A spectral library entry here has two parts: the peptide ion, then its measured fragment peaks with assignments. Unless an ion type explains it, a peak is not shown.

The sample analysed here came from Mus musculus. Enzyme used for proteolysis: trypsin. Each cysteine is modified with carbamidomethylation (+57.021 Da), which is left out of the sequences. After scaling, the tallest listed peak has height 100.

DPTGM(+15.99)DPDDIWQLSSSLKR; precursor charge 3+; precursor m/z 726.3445
101.071/21 <Imm-Q>
159.091/100 <Imm-W>
175.119/53 <y1>
185.092/33 <a2>
213.087/36 <b2>
518.187/18 <b5>
590.366/21 <y5>
677.394/71 <y6>
772.904/33 <y13++>
790.478/64 <y7>
918.534/42 <y8>
960.313/21 <b9>
1073.398/29 <b10>
1104.618/30 <y9>
Assignment confidence: secure

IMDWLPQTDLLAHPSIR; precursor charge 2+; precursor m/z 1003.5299
110.071/3 <Imm-H>
159.091/10 <Imm-W>
175.119/5 <y1>
217.137/4 <a2>
226.118/5 <internal-PQ>
227.175/2 <internal-LL>
245.131/4 <b2>
247.074/2 <internal-MD>
272.176/4 <internal-WL-CO>
300.171/4 <internal-WL>
327.166/3 <internal-PQT>
360.158/22 <b3>
415.197/9 <internal-DWL>
433.153/12 <internal-MDW>
442.190/4 <internal-PQTD>
472.288/24 <y4>
518.243/16 <a4>
546.237/17 <b4>
609.347/11 <y5>
631.326/4 <a5>
641.305/1 <b5-H2O>
659.322/5 <b5>
665.362/2 <y12-H2O++>
668.360/2 <internal-PQTDLL>
674.372/21 <y12++>
680.384/9 <y6>
730.912/3 <y13++>
793.466/5 <y7>
906.552/11 <y8>
1021.580/6 <y9>
1122.628/9 <y10>
1250.677/4 <y11>
1330.719/4 <y12-NH3>
1347.737/100 <y12>
1460.819/6 <y13>
1534.766/2 <b13>
Assignment confidence: secure